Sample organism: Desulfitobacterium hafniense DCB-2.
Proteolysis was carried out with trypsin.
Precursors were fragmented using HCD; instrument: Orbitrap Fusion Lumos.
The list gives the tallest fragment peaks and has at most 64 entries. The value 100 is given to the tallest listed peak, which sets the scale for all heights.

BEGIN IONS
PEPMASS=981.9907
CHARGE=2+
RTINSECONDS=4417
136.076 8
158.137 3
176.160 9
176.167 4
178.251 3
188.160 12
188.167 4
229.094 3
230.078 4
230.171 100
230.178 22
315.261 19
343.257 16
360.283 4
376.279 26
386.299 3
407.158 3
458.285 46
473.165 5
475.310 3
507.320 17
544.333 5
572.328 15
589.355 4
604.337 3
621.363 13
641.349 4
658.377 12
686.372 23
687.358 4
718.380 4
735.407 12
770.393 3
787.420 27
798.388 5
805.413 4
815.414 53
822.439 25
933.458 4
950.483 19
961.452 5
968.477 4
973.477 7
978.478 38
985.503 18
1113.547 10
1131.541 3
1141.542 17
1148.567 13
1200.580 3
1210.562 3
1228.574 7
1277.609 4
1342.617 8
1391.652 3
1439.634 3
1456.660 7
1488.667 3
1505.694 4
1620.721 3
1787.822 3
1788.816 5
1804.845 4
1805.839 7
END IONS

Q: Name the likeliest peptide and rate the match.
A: (tmt)-IDNNEYYSNNMK(tmt), probability 0.99

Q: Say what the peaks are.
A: {"immonium Y": 136.076, "int(NN)": 229.094, "int(DN)": 230.078, "whole tag": 230.171, "a_1+": 315.261, "b_1+": 343.257, "y_1+": 376.279, "int(NEY)": 407.158, "b_2+": 458.285, "int(DNNE)": 473.165, "y_2+": 507.320, "a_3+": 544.333, "b_3+": 572.328, "y_3-NH3+": 604.337, "y_3+": 621.363, "a_4+": 658.377, "b_4+": 686.372, "y_4-NH3+": 718.380, "y_4+": 735.407, "a_5+": 787.420, "b_5-NH3+": 798.388, "y_5-NH3+": 805.413, "b_5+": 815.414, "y_5+": 822.439, "a_6+": 950.483, "b_6-NH3+": 961.452, "y_6-NH3+": 968.477, "precursor-NH3++": 973.477, "b_6+": 978.478, "y_6+": 985.503, "a_7+": 1113.547, "y_7-NH3+": 1131.541, "b_7+": 1141.542, "y_7+": 1148.567, "a_8+": 1200.580, "b_8-H2O+": 1210.562, "b_8+": 1228.574, "y_8+": 1277.609, "b_9+": 1342.617, "y_9+": 1391.652, "b_10-NH3+": 1439.634, "b_10+": 1456.660, "y_10-NH3+": 1488.667, "y_10+": 1505.694, "y_11+": 1620.721}

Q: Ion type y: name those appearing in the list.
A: y1, y2, y3, y4, y5, y6, y7, y8, y9, y10 and y11.

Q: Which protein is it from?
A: Uncharacterized protein (Dhaf_3720, B8FRH6), residues 104 to 115.